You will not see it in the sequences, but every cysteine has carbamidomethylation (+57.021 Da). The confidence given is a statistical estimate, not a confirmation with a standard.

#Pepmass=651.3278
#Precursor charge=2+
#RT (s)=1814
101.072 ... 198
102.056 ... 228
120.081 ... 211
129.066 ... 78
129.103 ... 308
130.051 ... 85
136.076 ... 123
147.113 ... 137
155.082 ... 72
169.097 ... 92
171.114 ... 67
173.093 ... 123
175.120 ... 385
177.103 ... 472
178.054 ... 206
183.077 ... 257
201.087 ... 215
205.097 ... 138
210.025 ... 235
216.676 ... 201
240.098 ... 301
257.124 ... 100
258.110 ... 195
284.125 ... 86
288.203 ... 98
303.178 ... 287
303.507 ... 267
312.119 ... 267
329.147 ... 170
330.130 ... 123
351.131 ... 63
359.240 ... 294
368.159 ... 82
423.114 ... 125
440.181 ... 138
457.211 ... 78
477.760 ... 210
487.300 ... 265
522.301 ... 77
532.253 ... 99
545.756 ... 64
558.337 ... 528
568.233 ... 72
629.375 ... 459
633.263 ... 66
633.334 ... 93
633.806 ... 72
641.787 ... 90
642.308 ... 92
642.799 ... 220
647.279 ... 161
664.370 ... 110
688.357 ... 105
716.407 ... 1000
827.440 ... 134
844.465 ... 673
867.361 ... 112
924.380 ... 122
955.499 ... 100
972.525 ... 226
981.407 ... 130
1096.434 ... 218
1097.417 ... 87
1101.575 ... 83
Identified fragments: immonium Q 101.07 | a(1)+ 102.06 | a(2)+ 173.09 | y(1)+ 175.12 | b(2)-H2O+ 183.08 | b(2)+ 201.09 | int. EQ-H2O 240.10 | int. QQ 257.12 | int. EQ 258.11 | y(2)+ 288.20 | b(3)-H2O+ 312.12 | int. AEQ 329.15 | b(3)+ 330.13 | y(3)+ 359.24 | b(4)-H2O+ 440.18 | y(9)-H2O++ 477.76 | y(4)+ 487.30 | y(5)+ 558.34 | b(5)-H2O+ 568.23 | y(6)+ 629.38 | y(7)+ 716.41 | y(8)-NH3+ 827.44 | y(8)+ 844.47 | y(9)-NH3+ 955.50 | y(9)+ 972.53 | y(10)+ 1101.58
Putative IDs:
  EAEQQSAAQALR (confidence 99%)
Modifications: none
Chemical formula: C52H88N18O21
Calculated monoisotopic mass: 1300.6371 Da
Matched intensity: 56%
Precursor neutral mass: 1300.641 Da

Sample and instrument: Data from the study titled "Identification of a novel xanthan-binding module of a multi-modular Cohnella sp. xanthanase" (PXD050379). The sample was prepared from Cohnella sp. Proteins were proteolysed with trypsin. Spectra were acquired by HCD fragmentation; the instrument was Q Exactive HF.